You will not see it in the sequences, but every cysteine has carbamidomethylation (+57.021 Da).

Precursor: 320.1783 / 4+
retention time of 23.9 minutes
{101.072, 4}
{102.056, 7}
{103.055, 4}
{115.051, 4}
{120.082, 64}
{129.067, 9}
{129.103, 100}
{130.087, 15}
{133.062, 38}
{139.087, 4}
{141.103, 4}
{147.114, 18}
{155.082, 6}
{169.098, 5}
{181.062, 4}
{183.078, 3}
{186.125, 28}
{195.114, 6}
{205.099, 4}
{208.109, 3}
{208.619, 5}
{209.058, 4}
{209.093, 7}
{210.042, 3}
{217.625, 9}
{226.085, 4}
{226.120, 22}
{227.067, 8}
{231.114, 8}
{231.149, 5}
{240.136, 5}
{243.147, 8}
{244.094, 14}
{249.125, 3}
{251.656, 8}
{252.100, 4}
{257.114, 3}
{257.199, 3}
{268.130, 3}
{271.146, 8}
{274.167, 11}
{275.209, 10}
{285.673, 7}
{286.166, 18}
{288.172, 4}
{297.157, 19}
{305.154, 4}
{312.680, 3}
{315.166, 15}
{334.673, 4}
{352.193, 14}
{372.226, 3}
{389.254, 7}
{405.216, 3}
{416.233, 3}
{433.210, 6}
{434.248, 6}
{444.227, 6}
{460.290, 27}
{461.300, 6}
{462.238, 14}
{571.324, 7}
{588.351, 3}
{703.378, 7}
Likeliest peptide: GKEFIDQANKK
How sure: almost certain
Formula: C56H92N16O18; Theoretical neutral mass: 1276.6776 Da; Error: +5.1 ppm; Matched intensity: 63%; From protein: Mitochondrial outer membrane protein OM14 C-terminal domain-containing protein (CAALFM_C101490WA, Q5A8Z9); Protein positions: 48-58; Taxon: Candida albicans
Fragment annotation: y(1) = 147.11 | y(2) = 275.21 | y(3) = 389.25 | y(4) = 460.29 | y(5) = 588.35 | y(6) = 703.38 | y(6) 2+ = 352.19 | b(2) = 186.13 | b(3) = 315.17 | b(4) = 462.24 | y(1)-H2O = 129.10 | y(1)-NH3 = 130.09 | y(2)-H2O = 257.20 | y(3)-NH3 = 372.23 | y(5)-NH3 = 571.32 | y(5)-NH3 2+ = 286.17 | b(2)-NH3 = 169.10 | b(3)-H2O = 297.16 | b(4)-H2O = 444.23 | int NK = 243.15 | int DQ = 244.09 | int KEF = 405.22 | imm Q = 101.07 | imm E = 102.06 | imm F = 120.08

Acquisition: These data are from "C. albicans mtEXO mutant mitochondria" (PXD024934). The sample was obtained from Candida albicans. Experimental condition: material: isolated mitochondria; extract: FASP trypsin digest. For digestion, trypsin was used. Fragment spectra were generated by HCD and measured on LTQ Orbitrap Elite.